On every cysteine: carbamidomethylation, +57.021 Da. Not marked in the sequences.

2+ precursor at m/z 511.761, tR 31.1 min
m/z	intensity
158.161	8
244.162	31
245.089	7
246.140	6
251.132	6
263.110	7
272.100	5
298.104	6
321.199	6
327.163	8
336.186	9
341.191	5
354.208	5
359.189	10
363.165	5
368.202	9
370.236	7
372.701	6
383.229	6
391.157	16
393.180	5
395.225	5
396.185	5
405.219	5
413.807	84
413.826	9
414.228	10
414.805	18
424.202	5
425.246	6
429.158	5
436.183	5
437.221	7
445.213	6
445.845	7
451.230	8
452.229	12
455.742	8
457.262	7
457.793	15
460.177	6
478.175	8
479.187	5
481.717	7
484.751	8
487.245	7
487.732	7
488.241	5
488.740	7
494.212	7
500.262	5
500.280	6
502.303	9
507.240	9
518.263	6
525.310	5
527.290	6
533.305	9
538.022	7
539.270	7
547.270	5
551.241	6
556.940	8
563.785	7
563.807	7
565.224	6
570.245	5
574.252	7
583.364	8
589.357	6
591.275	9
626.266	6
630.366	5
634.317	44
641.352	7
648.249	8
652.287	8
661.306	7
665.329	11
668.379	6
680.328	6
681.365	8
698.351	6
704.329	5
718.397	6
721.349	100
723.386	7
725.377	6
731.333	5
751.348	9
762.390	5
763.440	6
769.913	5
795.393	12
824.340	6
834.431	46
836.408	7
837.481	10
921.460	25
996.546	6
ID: TSLSFQDPK (0.99)
Calculated monoisotopic mass: 1021.5080 Da; Cleavages seen: 7 of 8; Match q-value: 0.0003; Order not shown by the fragments: P8-K9
Interpreted peaks: y2 = 244.162 | y3 = 359.189 | y4 = 487.245 | y5 = 634.317 | y6 = 721.349 | y7 = 834.431 | y8 = 921.460 | y6-NH3 = 704.329 | y8-H2O++ = 452.229 | b5-H2O = 518.263 | int SFQ = 363.165 | int FQD = 391.157

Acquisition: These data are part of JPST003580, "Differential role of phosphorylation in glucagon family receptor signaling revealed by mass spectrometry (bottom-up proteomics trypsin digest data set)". Sample source (organism): Homo sapiens. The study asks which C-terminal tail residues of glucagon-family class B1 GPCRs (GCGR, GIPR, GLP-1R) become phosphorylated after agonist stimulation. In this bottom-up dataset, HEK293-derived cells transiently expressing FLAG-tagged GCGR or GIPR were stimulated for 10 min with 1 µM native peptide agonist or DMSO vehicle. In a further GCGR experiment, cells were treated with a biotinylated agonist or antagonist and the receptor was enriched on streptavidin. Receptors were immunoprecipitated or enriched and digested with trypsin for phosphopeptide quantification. Sample details: strain: FreeStyle 293-F; material: cells; treatment: vehicle (DMSO); time: 10 min. The proteins underwent trypsin digestion.